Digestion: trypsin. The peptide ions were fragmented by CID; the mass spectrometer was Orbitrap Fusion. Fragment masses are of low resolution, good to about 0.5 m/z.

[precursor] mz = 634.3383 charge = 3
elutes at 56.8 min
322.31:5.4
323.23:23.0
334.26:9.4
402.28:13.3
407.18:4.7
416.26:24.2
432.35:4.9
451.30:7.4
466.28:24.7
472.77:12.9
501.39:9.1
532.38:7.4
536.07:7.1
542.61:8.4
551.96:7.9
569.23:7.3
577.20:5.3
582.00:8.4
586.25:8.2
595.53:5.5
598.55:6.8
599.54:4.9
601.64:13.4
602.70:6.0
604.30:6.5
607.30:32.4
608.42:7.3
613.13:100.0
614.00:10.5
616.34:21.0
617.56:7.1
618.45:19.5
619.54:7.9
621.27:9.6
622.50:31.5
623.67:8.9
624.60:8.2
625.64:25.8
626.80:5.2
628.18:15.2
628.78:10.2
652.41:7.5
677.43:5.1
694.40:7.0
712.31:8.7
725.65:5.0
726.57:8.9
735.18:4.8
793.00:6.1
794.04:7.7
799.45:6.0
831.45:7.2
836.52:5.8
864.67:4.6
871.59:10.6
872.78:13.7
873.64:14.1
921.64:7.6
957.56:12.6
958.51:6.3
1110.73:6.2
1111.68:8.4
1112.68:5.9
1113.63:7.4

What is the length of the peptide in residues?
12 residues.

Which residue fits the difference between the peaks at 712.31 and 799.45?
Between the peaks lies a gap of 87.14, matching serine (S), for which the residue mass is 87.03.

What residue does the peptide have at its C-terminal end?
Lysine, written K.

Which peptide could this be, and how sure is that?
{"(tmtpro)-STNSHLGTSNM(ox)K(tmtpro)": 0.99}

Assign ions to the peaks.
451.30	y1 +K(tmtpro)
712.31	y3 +NM(ox)
799.45	y4 +S
957.56	y6 +GT
604.30	y8(2+) +HL
607.30	b3 +(tmtpro)-STN
831.45	b5 +SH
416.26	b5(2+)
472.77	b6(2+) +L
501.39	b7(2+) +G
551.96	b8(2+) +T
652.41	b10(2+) +SN
586.25	b9-H2O(2+)
608.42	b3 M+1
958.51	y6 M+1

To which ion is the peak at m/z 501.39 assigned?
m/z 501.39 is b7(2+): the first 7 residues (STNSHLG), charge 2+.